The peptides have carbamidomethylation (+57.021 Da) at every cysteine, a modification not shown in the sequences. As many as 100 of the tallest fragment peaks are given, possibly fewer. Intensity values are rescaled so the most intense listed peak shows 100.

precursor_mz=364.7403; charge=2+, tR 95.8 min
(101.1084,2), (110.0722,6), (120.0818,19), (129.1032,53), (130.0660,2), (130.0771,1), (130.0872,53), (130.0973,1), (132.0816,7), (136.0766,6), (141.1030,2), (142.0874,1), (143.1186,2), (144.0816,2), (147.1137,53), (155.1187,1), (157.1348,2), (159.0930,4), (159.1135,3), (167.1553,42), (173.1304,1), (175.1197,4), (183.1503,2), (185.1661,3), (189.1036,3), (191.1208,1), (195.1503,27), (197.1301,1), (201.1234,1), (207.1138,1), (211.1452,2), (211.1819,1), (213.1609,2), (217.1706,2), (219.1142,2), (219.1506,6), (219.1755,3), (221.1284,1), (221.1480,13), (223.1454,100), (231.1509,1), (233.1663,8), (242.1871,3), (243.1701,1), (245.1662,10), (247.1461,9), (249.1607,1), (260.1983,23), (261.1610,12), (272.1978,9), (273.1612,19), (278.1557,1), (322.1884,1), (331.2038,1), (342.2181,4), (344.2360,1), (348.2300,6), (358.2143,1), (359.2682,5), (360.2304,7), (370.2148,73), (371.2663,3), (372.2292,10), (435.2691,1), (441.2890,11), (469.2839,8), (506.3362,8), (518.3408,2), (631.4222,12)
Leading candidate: VNGVVIK (prob. 0.65); else something else (prob. 0.35)
What each peak is:
147.1137  y1 +K
260.1983  y2 +I
359.2682  y3 +V
370.2148  b4
469.2839  b5 +V
129.1032  y1-H2O
130.0872  y1-NH3
242.1871  y2-H2O
243.1701  y2-NH3
342.2181  a4
441.2890  a5
101.1084  Imm-K

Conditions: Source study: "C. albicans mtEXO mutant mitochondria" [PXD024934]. The sample was obtained from Candida albicans. Experimental condition: material: isolated mitochondria; extract: FASP trypsin digest. The proteins had been digested by trypsin. Recorded with HCD fragmentation (instrument: LTQ Orbitrap Elite).